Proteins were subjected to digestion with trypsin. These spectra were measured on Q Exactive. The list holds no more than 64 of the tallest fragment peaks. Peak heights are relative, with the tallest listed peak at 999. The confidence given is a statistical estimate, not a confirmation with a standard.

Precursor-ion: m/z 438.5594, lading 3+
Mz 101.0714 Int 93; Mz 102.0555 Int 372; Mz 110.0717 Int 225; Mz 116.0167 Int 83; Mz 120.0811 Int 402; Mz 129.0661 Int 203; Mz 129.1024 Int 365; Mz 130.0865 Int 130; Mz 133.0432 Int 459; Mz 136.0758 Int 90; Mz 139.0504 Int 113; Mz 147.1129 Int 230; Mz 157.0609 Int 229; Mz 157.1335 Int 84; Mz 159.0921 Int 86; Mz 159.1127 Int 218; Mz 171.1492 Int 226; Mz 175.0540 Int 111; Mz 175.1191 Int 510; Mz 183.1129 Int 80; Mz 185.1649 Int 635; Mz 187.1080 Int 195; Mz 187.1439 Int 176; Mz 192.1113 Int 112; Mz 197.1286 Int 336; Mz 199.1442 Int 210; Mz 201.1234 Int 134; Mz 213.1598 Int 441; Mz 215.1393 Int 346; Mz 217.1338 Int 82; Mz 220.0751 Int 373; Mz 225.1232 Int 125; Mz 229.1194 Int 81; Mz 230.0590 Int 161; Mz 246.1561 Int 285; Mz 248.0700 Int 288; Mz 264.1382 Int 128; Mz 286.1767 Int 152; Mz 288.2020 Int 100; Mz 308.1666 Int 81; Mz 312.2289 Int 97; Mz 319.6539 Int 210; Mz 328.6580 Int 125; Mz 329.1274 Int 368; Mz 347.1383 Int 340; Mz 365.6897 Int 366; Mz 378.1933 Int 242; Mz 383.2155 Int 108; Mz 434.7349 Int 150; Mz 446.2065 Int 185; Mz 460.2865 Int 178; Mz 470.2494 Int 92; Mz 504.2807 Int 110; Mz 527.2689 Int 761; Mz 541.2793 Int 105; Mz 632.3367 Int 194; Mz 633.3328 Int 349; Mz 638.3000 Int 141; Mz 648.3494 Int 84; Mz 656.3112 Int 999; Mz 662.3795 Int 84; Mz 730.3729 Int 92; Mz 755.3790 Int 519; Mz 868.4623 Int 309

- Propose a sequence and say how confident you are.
  C[Carbamidomethyl]SVVLVEGSHAR (confident)

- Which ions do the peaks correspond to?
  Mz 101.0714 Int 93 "n/a"; Mz 102.0555 Int 372 "immonium E"; Mz 110.0717 Int 225 "immonium H"; Mz 116.0167 Int 83 "n/a"; Mz 120.0811 Int 402 "n/a"; Mz 129.0661 Int 203 "n/a"; Mz 129.1024 Int 365 "n/a"; Mz 130.0865 Int 130 "n/a"; Mz 133.0432 Int 459 "a(1)"; Mz 136.0758 Int 90 "n/a"; Mz 139.0504 Int 113 "n/a"; Mz 147.1129 Int 230 "n/a"; Mz 157.0609 Int 229 "n/a"; Mz 157.1335 Int 84 "n/a"; Mz 159.0921 Int 86 "n/a"; Mz 159.1127 Int 218 "int SV-CO"; Mz 171.1492 Int 226 "int VV-CO"; Mz 175.0540 Int 111 "n/a"; Mz 175.1191 Int 510 "y(1)"; Mz 183.1129 Int 80 "n/a"; Mz 185.1649 Int 635 "int VL-CO"; Mz 187.1080 Int 195 "int SV"; Mz 187.1439 Int 176 "n/a"; Mz 192.1113 Int 112 "y(3)++"; Mz 197.1286 Int 336 "n/a"; Mz 199.1442 Int 210 "int VV"; Mz 201.1234 Int 134 "int VE-CO"; Mz 213.1598 Int 441 "int VL"; Mz 215.1393 Int 346 "n/a"; Mz 217.1338 Int 82 "n/a"; Mz 220.0751 Int 373 "a(2)"; Mz 225.1232 Int 125 "n/a"; Mz 229.1194 Int 81 "int VE"; Mz 230.0590 Int 161 "b(2)-H2O"; Mz 246.1561 Int 285 "y(2)"; Mz 248.0700 Int 288 "b(2)"; Mz 264.1382 Int 128 "y(5)++"; Mz 286.1767 Int 152 "int SVV"; Mz 288.2020 Int 100 "n/a"; Mz 308.1666 Int 81 "n/a"; Mz 312.2289 Int 97 "int VVL"; Mz 319.6539 Int 210 "y(6)-H2O++"; Mz 328.6580 Int 125 "y(6)++"; Mz 329.1274 Int 368 "b(3)-H2O"; Mz 347.1383 Int 340 "b(3)"; Mz 365.6897 Int 366 "n/a"; Mz 378.1933 Int 242 "y(7)++"; Mz 383.2155 Int 108 "y(3)"; Mz 434.7349 Int 150 "y(8)++"; Mz 446.2065 Int 185 "b(4)"; Mz 460.2865 Int 178 "n/a"; Mz 470.2494 Int 92 "y(4)"; Mz 504.2807 Int 110 "n/a"; Mz 527.2689 Int 761 "y(5)"; Mz 541.2793 Int 105 "b(5)-H2O"; Mz 632.3367 Int 194 "n/a"; Mz 633.3328 Int 349 "n/a"; Mz 638.3000 Int 141 "y(6)-H2O"; Mz 648.3494 Int 84 "n/a"; Mz 656.3112 Int 999 "y(6)"; Mz 662.3795 Int 84 "n/a"; Mz 730.3729 Int 92 "n/a"; Mz 755.3790 Int 519 "y(7)"; Mz 868.4623 Int 309 "y(8)"

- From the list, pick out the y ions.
  y1, y2, y3, y4, y5, y6, y7 and y8.

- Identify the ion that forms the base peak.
  At m/z 656.3112: y(6), corresponding to the last 6 residues (EGSHAR), charge 1+.